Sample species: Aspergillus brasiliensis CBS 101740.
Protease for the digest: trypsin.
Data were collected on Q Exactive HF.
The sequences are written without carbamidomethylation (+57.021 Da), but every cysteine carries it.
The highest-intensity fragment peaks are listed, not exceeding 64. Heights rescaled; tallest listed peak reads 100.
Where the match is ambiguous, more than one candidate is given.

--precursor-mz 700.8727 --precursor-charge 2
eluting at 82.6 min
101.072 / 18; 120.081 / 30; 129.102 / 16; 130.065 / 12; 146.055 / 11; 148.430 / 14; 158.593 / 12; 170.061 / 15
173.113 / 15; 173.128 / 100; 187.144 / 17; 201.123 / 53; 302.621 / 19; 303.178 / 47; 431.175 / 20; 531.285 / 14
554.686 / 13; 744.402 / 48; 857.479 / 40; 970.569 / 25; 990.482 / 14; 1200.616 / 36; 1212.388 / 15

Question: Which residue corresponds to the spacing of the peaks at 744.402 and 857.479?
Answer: Observed difference: 113.077. Matching residue: leucine or isoleucine (L/I). Residue mass: 113.084.

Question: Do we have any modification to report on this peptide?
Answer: None.

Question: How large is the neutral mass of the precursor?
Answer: Multiplying (m/z − 1.00728) by 2 gives a neutral mass of 1399.731 Da.

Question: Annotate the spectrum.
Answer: 101.072 = Q immonium, 173.128 = a2, 201.123 = b2, 303.178 = y2, 431.175 = b4, 531.285 = y4, 744.402 = y6, 857.479 = y7, 970.569 = y8, 1200.616 = y10

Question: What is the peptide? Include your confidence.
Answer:
  SIDDLINVLDQR	99%